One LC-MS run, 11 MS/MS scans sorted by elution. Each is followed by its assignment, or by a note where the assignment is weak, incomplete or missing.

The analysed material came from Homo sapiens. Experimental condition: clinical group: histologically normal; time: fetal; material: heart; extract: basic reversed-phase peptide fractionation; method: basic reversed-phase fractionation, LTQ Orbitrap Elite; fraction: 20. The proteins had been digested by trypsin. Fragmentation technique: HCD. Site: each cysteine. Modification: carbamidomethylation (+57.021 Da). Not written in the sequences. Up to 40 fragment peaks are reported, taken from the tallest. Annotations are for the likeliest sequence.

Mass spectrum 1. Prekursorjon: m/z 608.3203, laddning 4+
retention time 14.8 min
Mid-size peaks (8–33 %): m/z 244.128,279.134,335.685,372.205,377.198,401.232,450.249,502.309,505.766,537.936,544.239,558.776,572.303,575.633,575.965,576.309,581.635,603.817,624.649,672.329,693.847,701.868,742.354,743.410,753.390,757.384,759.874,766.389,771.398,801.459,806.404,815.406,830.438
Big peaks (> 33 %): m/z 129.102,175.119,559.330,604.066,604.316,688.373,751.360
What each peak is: {"175.119": "y1", "244.128": "internal-DK", "335.685": "y7-H2O²⁺", "377.198": "b9³⁺", "401.232": "y8²⁺", "450.249": "b7²⁺", "502.309": "y5", "505.766": "b8-H2O²⁺", "544.239": "b4", "559.330": "y6", "581.635": "b14³⁺", "603.817": "precursor-H2O⁴⁺", "604.066": "precursor-NH3⁴⁺", "604.316": "precursor-NH3⁴⁺+i", "624.649": "b15³⁺", "672.329": "b5", "688.373": "y7", "693.847": "b11²⁺", "701.868": "y13²⁺", "742.354": "b12-H2O²⁺", "751.360": "b12²⁺", "753.390": "b6-H2O", "757.384": "y14-H2O²⁺", "766.389": "y14²⁺", "771.398": "b6", "801.459": "y8", "806.404": "b13-H2O²⁺", "815.406": "b13²⁺", "830.438": "y15²⁺"}
Ranking:
1. EREEKVKETQEDKLEGGAAKR, 99%

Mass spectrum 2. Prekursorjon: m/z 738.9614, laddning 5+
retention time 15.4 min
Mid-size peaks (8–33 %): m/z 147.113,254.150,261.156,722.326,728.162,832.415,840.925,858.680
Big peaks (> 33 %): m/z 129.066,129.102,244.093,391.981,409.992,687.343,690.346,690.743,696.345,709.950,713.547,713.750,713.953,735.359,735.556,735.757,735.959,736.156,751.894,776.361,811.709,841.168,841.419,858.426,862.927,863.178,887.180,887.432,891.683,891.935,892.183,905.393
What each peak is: {"129.066": "b2", "129.102": "y1-H2O", "147.113": "y1", "244.093": "b3", "261.156": "y2", "690.346": "y31⁵⁺", "735.359": "precursor-H2O⁵⁺", "735.556": "precursor-NH3⁵⁺", "735.757": "precursor-NH3⁵⁺+i", "735.959": "precursor-NH3⁵⁺+2i", "736.156": "precursor-NH3⁵⁺+3i", "751.894": "y14²⁺"}
Ranking:
1. GADSGEEKEEGINREDKTDKGGEKGKEADKEINK, 60%

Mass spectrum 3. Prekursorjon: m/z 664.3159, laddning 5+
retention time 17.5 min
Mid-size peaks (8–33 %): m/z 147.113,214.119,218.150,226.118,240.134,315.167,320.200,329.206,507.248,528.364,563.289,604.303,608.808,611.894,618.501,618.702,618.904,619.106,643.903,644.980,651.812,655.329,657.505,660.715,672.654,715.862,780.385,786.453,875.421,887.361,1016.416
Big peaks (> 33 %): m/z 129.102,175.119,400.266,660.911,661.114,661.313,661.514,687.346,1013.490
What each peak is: {"175.119": "y1", "320.200": "y5-H2O²⁺", "329.206": "y5²⁺", "400.266": "y3", "528.364": "y4", "563.289": "y13³⁺", "618.501": "y24⁵⁺", "618.702": "y24⁵⁺+i", "618.904": "y24⁵⁺+2i", "619.106": "y24⁵⁺+3i", "651.812": "y10²⁺", "660.715": "precursor-H2O⁵⁺", "660.911": "precursor-NH3⁵⁺", "661.114": "precursor-NH3⁵⁺+i", "661.313": "precursor-NH3⁵⁺+2i", "661.514": "precursor-NH3⁵⁺+3i", "672.654": "b16³⁺", "687.346": "y16³⁺", "715.862": "y11²⁺", "780.385": "y12²⁺", "786.453": "y6", "887.361": "b7", "1016.416": "b8"}
Ranking:
1. NDWRDAEENKKEDKEKEEEEEEKPKR, 90%

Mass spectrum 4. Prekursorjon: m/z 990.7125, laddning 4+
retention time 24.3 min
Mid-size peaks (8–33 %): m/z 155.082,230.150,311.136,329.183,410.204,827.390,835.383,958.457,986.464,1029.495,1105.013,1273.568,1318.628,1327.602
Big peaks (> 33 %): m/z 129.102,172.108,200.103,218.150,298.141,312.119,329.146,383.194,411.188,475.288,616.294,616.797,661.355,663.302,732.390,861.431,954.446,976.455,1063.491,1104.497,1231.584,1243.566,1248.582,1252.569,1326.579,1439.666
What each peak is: {"129.102": "y1-H2O", "172.108": "a2", "200.103": "b2", "218.150": "y2", "230.150": "internal-TK", "298.141": "internal-PAE", "311.136": "b3-H2O", "312.119": "b3-NH3", "329.146": "b3", "329.183": "y3-H2O", "410.204": "b4-H2O", "411.188": "b4-NH3", "475.288": "y4", "616.294": "y12²⁺", "616.797": "y12²⁺+i", "661.355": "y6", "663.302": "b12-H2O²⁺", "732.390": "y7", "835.383": "y24³⁺", "861.431": "y8", "958.457": "y9-H2O", "976.455": "y9", "1063.491": "y10", "1231.584": "y12", "1243.566": "y24-H2O²⁺", "1248.582": "b23-NH3²⁺", "1252.569": "y24²⁺", "1326.579": "b12-NH3", "1439.666": "b13-NH3"}
Ranking:
1. QAEVANQETKEDLPAENGETKTEESPASDEAGEKEAK, 90%

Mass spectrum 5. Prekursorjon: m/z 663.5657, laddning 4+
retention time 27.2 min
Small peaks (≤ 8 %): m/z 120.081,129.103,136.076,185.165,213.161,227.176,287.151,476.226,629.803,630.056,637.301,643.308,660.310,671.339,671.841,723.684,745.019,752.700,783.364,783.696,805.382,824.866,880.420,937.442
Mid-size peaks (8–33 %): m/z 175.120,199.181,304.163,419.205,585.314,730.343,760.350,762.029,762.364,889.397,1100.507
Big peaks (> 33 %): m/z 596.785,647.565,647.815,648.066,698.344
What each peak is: {"120.081": "F immonium", "175.120": "y1", "287.151": "b2-NH3", "304.163": "y2", "419.205": "b3", "476.226": "b4", "596.785": "y9²⁺", "647.565": "precursor-CH4SO⁴⁺", "647.815": "precursor-CH4SO⁴⁺+i", "648.066": "precursor-CH4SO⁴⁺+2i", "730.343": "b13²⁺", "745.019": "y19³⁺", "760.350": "y6", "783.364": "b20³⁺", "783.696": "b20³⁺+i", "889.397": "y7", "937.442": "b16-H2O²⁺"}
Ranking:
1. FRDGPPLRGSNM(ox)DFREPTEEER, 90%

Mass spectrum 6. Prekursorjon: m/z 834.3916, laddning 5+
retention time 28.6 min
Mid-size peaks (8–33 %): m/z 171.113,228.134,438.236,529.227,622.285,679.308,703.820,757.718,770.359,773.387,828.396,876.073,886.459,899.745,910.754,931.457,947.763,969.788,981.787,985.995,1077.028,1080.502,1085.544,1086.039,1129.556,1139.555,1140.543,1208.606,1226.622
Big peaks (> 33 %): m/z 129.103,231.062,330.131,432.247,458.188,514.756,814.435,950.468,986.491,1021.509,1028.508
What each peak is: {"129.103": "y1-H2O", "438.236": "y4", "514.756": "y10²⁺", "622.285": "b12²⁺", "703.820": "b13²⁺", "773.387": "y7", "876.073": "b24³⁺", "931.457": "y9", "947.763": "b26³⁺", "986.491": "y19²⁺", "1028.508": "y10", "1129.556": "y11", "1208.606": "y12-H2O", "1226.622": "y12"}
Ranking:
1. AKDSGKSEESSHYSTEKESEKTAESQTPTPSATSFFSGK, 90%

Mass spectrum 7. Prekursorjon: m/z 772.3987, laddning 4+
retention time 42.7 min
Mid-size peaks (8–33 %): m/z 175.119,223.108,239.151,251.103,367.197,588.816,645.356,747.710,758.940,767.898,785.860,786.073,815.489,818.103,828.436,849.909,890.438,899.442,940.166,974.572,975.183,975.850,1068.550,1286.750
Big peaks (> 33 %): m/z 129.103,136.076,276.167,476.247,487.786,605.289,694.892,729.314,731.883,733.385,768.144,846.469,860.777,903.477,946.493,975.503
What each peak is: {"136.076": "Y immonium", "175.119": "y1", "223.108": "a2", "251.103": "b2", "276.167": "y2", "367.197": "y6²⁺", "476.247": "y4", "487.786": "y8²⁺", "588.816": "y10²⁺", "605.289": "y5", "645.356": "y11²⁺", "694.892": "y12²⁺", "729.314": "b11²⁺", "733.385": "y6", "747.710": "b18³⁺", "758.940": "y13²⁺", "767.898": "precursor-H2O⁴⁺", "768.144": "precursor-NH3⁴⁺", "785.860": "b12²⁺", "815.489": "y14²⁺", "846.469": "y7", "849.909": "b13²⁺", "860.777": "y21³⁺", "890.438": "b14-H2O²⁺", "899.442": "b14²⁺", "903.477": "y22³⁺", "974.572": "y8", "975.183": "y24³⁺"}
Ranking:
1. YSQKEDRYEEEIKVLSDKLKEAETR, 99%

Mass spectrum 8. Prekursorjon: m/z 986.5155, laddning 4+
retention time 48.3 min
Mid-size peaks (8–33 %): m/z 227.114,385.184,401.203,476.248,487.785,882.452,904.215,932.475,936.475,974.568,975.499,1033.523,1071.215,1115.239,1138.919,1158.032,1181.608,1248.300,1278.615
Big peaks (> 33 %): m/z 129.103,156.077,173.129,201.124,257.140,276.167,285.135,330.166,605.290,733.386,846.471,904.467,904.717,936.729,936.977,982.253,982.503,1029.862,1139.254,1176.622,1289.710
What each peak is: {"173.129": "a2", "201.124": "b2", "276.167": "y2", "330.166": "b3", "401.203": "b4", "476.248": "y4", "487.785": "y8²⁺", "605.290": "y5", "733.386": "y6", "846.471": "y7", "974.568": "y8", "982.253": "precursor-NH3⁴⁺", "982.503": "precursor-NH3⁴⁺+i", "1115.239": "y27³⁺", "1138.919": "y28³⁺", "1139.254": "y28³⁺+i", "1181.608": "y29³⁺", "1248.300": "y31³⁺"}
Ranking:
1. SLEAQAEKYSQKEDKYEEEIKILTDKLKEAETR, 90%

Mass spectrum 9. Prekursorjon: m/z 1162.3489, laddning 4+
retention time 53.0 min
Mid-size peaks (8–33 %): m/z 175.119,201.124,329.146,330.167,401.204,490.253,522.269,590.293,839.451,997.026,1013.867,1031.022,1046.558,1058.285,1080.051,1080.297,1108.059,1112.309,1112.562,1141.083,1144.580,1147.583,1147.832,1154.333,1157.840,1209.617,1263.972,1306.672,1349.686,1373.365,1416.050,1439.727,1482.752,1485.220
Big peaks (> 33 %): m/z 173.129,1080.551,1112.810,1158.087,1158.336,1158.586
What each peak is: {"173.129": "a2", "175.119": "y1", "201.124": "b2", "329.146": "internal-EAQ", "330.167": "b3", "401.204": "b4", "490.253": "y8²⁺", "522.269": "y4", "590.293": "y10²⁺", "839.451": "y14²⁺", "1013.867": "y25³⁺", "1080.051": "y36⁴⁺", "1080.297": "y36⁴⁺+i", "1080.551": "y36⁴⁺+2i", "1112.309": "y37⁴⁺", "1112.562": "y37⁴⁺+i", "1112.810": "y37⁴⁺+2i", "1157.840": "precursor-H2O⁴⁺", "1158.087": "precursor-NH3⁴⁺", "1158.336": "precursor-NH3⁴⁺+i", "1158.586": "precursor-NH3⁴⁺+2i", "1209.617": "y30³⁺", "1263.972": "y31³⁺", "1306.672": "y32³⁺", "1349.686": "y33³⁺", "1373.365": "y34³⁺", "1416.050": "y35³⁺", "1439.727": "y36³⁺", "1482.752": "y37³⁺", "1485.220": "b25²⁺"}
Ranking:
1. SLEAQAEKYSQKEDKYEEEIKILTDKLKEAETRAEFAER, 90%

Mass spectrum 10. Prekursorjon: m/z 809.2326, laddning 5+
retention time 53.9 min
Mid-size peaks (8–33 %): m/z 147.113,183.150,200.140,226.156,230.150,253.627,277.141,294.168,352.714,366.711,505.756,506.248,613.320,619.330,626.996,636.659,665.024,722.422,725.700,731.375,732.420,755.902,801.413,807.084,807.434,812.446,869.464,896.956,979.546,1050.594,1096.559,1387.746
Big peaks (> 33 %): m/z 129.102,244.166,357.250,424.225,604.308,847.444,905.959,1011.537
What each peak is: {"129.102": "y1-H2O", "147.113": "y1", "226.156": "y2-H2O", "244.166": "y2", "253.627": "b4²⁺", "277.141": "b2-NH3", "294.168": "b2", "357.250": "y3", "366.711": "b6²⁺", "424.225": "b7²⁺", "505.756": "b8²⁺", "506.248": "b4", "604.308": "b15³⁺", "613.320": "b10²⁺", "619.330": "b5", "636.659": "b16³⁺", "722.422": "y6", "731.375": "b19³⁺", "732.420": "b6", "755.902": "y13²⁺", "807.084": "b21³⁺", "812.446": "y14²⁺", "847.444": "b7", "869.464": "y15²⁺", "896.956": "b15-H2O²⁺", "905.959": "b15²⁺", "979.546": "y18-CH4SO²⁺", "1011.537": "y18²⁺", "1050.594": "y9", "1096.559": "b19²⁺"}
Ranking:
1. HRPDLIDYSKLNKDDPIGNINLAM(ox)EIAEKHLDIPK, 99%

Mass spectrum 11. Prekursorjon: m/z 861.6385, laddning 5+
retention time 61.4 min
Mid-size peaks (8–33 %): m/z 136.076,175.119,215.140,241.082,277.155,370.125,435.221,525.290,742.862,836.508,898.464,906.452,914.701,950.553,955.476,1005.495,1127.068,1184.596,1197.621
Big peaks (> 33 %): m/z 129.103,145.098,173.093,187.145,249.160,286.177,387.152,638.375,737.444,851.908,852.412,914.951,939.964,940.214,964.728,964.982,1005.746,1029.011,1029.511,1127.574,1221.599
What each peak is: {"136.076": "Y immonium", "145.098": "a2", "173.093": "b2", "175.119": "y1", "286.177": "b3", "525.290": "y4", "638.375": "y5", "737.444": "y6", "836.508": "y7", "950.553": "y8", "1029.511": "y18-H2O²⁺", "1197.621": "y10"}
Ranking:
1. TALYVTPLDRVTEFGGELHEDGGKLFCTSCNVVLNHVR, 60%